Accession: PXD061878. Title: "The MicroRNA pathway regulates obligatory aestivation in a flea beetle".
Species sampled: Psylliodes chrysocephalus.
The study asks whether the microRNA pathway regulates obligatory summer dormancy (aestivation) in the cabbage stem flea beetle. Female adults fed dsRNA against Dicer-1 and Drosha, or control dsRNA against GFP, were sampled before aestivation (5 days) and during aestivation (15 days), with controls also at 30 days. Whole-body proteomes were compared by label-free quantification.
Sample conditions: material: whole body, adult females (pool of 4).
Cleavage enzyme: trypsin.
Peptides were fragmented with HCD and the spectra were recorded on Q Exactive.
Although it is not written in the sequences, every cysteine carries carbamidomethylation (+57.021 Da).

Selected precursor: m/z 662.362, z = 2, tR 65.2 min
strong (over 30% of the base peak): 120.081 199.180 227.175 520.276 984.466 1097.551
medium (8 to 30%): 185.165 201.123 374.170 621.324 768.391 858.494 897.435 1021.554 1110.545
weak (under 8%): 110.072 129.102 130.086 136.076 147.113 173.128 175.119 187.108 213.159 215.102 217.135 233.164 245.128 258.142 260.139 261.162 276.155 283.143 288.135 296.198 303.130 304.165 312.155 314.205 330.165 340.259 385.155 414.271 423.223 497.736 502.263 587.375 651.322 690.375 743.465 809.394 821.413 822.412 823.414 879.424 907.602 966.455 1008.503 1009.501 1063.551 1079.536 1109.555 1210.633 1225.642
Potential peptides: {"ILLSEFTPFEK": "very high"}
Mods: none
Intensity explained: 73%
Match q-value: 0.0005
From protein: Ig-like domain-containing protein (PSYICH_LOCUS13317, A0A9P0D3B4)
Organism: Psylliodes chrysocephalus
Measured neutral mass: 1322.709 Da
Peak assignments: 147.11: y1, 276.16: y2, 423.22: y3, 520.28: y4, 621.32: y5, 768.39: y6, 897.44: y7, 984.47: y8, 1097.55: y9, 1210.63: y10, 227.18: b2, 340.26: b3, 129.10: y1-18, 130.09: y1-17, 258.14: y2-18, 502.26: y4-18, 879.42: y7-18, 966.46: y8-18, 1079.54: y9-18, 199.18: a2, 173.13: LS-28 internal, 201.12: LS internal, 217.14: PF-28 internal, 245.13: PF internal, 296.20: LLS-18 internal, 312.16: LSE-18 internal, 314.21: LLS internal, 330.17: LSE internal, 374.17: PFE internal, 120.08: imm. F